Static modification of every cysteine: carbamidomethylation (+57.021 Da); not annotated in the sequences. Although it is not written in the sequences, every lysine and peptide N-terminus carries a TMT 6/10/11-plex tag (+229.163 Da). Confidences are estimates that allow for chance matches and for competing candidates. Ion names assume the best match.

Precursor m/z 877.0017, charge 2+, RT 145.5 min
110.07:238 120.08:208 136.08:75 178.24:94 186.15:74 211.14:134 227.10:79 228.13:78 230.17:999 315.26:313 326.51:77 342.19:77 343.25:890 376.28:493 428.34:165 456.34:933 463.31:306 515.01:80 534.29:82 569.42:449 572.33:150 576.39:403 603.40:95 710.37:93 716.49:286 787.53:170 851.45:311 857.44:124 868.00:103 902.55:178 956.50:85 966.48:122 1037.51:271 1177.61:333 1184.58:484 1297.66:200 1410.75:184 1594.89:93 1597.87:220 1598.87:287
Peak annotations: {"120.08": "imm F", "230.17": "cleaved tag", "315.26": "a1", "343.25": "b1", "376.28": "y1", "428.34": "a2", "456.34": "b2", "463.31": "y2", "569.42": "b3", "576.39": "y3", "716.49": "b4", "787.53": "b5", "851.45": "y5", "868.00": "precursor-H2O++", "902.55": "b6", "966.48": "y6", "1037.51": "y7", "1177.61": "b8", "1184.58": "y8", "1297.66": "y9", "1410.75": "y10"}
Suggested sequence: LIIFADCDLSK
Conf.: confident, 99%
PTMs: only the fixed ones
Calculated mass: 1751.9897 Da
Precursor error: -0.5 ppm
Intensity explained: 78%
Bonds covered: 9 of 10
Cleavage: one end was not made by the enzyme

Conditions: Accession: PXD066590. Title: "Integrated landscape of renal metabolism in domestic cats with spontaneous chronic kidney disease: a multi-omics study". Species of origin: Felis catus. Conditions of this sample: material: kidney medulla. Protease: trypsin. The data come from Orbitrap Fusion Lumos.